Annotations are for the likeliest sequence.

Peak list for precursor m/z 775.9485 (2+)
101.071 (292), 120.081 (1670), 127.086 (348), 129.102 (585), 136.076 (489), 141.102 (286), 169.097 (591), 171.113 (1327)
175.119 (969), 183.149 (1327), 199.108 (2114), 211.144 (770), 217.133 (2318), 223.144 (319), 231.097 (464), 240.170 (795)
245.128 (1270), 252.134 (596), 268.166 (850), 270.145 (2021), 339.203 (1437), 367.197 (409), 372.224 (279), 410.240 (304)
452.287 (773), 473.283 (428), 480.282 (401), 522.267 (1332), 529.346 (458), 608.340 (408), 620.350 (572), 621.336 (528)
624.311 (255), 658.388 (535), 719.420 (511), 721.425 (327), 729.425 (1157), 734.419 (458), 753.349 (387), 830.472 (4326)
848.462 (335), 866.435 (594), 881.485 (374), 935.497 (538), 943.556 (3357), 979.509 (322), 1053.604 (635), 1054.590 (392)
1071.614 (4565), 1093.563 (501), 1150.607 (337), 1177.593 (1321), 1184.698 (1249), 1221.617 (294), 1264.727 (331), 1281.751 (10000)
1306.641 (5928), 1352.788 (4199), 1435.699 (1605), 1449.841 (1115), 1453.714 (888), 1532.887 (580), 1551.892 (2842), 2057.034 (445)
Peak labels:
175.12	y1
529.35	y4
658.39	y5
729.43	y6
830.47	y7
943.56	y8
1071.61	y9
1184.70	y10
1281.75	y11
1352.79	y12
1449.84	y13
199.11	b2
270.15	b3
367.20	b4
480.28	b5
608.34	b6
721.43	b7
1150.61	b11
1053.60	y9-H2O
1054.59	y9-NH3
1264.73	y11-NH3
252.13	b3-H2O
171.11	a2
339.20	a4
452.29	a5
141.10	int PA-CO
169.10	int PA
183.15	int PI-CO
211.14	int PI
410.24	int APIQ
101.07	imm(Q)
Candidate: TPAPIQITAEQILR [99%]
Intensity explained: 61%; Observed mass: 1549.882 Da

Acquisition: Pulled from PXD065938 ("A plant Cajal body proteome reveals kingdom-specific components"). The sample was sourced from Nicotiana benthamiana. Sample details: material: leaf nuclear fractions and isolated Cajal bodies; extract: fluorescence-activated sorted nuclei and particles, crosslink reversed; method: label-free, Orbitrap Exploris 480, top20 HCD; pooled peak list. Digestion enzyme: trypsin. The software merged each recognised isotope cluster into one peak at charge 1.